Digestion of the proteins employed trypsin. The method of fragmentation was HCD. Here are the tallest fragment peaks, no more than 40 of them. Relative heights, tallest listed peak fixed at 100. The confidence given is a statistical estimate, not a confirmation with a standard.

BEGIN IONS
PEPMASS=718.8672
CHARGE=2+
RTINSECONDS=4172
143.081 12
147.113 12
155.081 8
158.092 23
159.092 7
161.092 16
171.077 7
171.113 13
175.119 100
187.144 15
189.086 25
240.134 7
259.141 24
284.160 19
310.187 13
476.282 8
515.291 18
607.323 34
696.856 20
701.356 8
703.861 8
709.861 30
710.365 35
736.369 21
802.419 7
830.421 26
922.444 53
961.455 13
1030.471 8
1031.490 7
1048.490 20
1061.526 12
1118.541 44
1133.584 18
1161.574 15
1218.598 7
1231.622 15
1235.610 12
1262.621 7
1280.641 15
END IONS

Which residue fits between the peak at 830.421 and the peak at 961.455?
Here the gap is 131.034, a match for methionine (M) with its residue mass of 131.040.

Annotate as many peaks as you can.
ion	m/z
y1	175.119
y4	476.282
y5	607.323
y6	736.369
y7	922.444
b2	189.086
b5	515.291
b7	830.421
b8	961.455
b9	1048.490
b10	1161.574
b11	1262.621
y1-17	158.092
y2-17	259.141
y8-17	1061.526
y9-17	1118.541
y10-17	1231.622
b2-18	171.077
b3-18	284.160
b9-18	1030.471
a2	161.092
a7	802.419
a10	1133.584
prec-18(2+)	709.861
int(LG)	171.113
immonium W	159.092
prec-18(2+) 13C	710.365

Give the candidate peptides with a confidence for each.
* STLGRWEMSLTR: 99%

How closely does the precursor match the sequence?
We calculate m/z 718.8694, so the error is -3.0 ppm.

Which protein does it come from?
Corticosteroid-binding globulin (SERPINA6, F7DRS2), residues 282 to 293.

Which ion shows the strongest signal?
Peak at m/z 175.119, assigned y1: the last residue (R), charge 1+.